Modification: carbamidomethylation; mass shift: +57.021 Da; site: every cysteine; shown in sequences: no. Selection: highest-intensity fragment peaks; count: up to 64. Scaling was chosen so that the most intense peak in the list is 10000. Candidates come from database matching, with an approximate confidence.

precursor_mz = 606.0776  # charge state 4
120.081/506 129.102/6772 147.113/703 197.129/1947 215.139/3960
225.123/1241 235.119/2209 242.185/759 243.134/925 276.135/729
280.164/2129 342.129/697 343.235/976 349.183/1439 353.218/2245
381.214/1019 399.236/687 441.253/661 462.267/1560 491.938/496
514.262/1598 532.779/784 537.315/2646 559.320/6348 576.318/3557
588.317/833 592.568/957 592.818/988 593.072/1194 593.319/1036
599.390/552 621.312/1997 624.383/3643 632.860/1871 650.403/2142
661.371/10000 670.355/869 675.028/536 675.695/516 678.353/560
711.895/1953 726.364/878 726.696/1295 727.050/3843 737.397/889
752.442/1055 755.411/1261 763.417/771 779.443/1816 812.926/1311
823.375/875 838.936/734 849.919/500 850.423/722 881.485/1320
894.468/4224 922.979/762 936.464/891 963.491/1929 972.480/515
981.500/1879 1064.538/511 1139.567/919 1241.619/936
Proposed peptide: [+43.0058]-ILERIEDSTGLNRPGPAPLSSR
Confidence: 99%
Other possibilities: -
PTMs: carbamylation on the N-terminus
Calculated monoisotopic mass: 2420.2772 Da
Precursor mass error: +1.7 ppm
From protein: Ribosome quality control complex subunit TCF25 (TCF25, Q9BQ70)
Residues: 153-174
Measured neutral mass: 2420.281 Da
Assigned peaks: 661.37 (y13++); 129.10 (a1); 559.32 (y5); 894.47 (b7-H2O); 215.14 (int(LE-CO)); 576.32 (y11++); 537.32 (b4-H2O); 650.40 (b5-H2O); 280.16 (y5++); 711.90 (y14++); 981.50 (b8-H2O); 632.86 (y12++); 779.44 (b6-H2O); 514.26 (int(RIED)); 462.27 (y4); 349.18 (y3); 881.49 (y9); 812.93 (y16++); 755.41 (y15++); 225.12 (int(LE-H2O)); 381.21 (b3-H2O); 243.13 (int(LE)); 1139.57 (b10-H2O); 922.98 (b17-H2O++); 242.19 (a2); 838.94 (b15-H2O++); 399.24 (int(LER)); 675.03 (y19+++)

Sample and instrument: Species sampled: Homo sapiens. The peptides come from proteins digested with trypsin. The peptide ions were fragmented by HCD.